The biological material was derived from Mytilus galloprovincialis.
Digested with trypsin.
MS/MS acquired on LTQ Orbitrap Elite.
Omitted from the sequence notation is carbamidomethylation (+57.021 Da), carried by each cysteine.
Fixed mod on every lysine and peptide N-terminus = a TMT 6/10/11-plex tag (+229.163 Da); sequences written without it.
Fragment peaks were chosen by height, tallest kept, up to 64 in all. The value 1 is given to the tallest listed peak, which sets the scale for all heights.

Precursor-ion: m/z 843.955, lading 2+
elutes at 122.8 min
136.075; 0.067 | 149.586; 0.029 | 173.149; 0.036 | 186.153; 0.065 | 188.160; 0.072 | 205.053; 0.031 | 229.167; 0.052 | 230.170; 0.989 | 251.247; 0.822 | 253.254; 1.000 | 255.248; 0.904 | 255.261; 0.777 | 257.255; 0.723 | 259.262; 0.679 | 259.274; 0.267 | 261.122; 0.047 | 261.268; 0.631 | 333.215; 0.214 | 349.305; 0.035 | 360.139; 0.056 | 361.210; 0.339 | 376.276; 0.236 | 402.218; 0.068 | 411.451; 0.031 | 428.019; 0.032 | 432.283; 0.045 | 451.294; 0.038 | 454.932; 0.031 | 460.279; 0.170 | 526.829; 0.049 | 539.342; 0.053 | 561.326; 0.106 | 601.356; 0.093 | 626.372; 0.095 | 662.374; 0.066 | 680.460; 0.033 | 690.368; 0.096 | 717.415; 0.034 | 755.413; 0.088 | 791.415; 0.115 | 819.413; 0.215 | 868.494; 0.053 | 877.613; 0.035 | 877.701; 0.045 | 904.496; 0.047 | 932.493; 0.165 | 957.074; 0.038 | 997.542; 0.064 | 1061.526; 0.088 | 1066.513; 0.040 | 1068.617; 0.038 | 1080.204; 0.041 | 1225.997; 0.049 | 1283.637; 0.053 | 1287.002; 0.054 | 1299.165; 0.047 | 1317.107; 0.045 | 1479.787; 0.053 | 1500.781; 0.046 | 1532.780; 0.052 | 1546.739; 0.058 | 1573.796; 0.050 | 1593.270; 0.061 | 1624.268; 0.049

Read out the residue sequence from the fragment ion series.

The neutral mass calculated from the precursor m/z 843.955 and charge 2+ is 1685.895 Da.

y series, read from the C-terminus, starting from water plus a proton (19.018):
y1 376.276: +357.258 = K(+229.16)
y2 539.342: +163.066 = Y
y3 626.372: +87.030 = S
y4 755.413: +129.041 = E
y5 868.494: +113.081 = L/I
y6 997.542: +129.048 = E
Remainder from the last y ion to MH+: 689.36 = a gap of unknown composition

Reading from the N-terminal end, the b series starts at a proton (1.007):
b1 361.210: +360.203 = M with the terminal +229.16
b2 460.279: +99.069 = V
b3 561.326: +101.047 = T
b4 690.368: +129.042 = E
b5 819.413: +129.045 = E
b6 932.493: +113.080 = L/I
b7 1061.526: +129.033 = E
Difference between MH+ less water and the last b ion: 607.37 = a gap of unknown composition

We match the spectrum to MVTEELESYK, calculated mass 1685.895 Da. The ladders do not distinguish L from I.

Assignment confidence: high, 99%
Interpreted peaks:
230.170 → cleaved tag
361.210 → b1+
376.276 → y1+
819.413 → b5+
333.215 → a1+
460.279 → b2+
932.493 → b6+
791.415 → a5+
561.326 → b3+
690.368 → b4+
626.372 → y3+
755.413 → y4+
1061.526 → b7+
136.075 → imm Y
662.374 → a4+
997.542 → y6+
539.342 → y2+
868.494 → y5+
904.496 → a6+
432.283 → a2+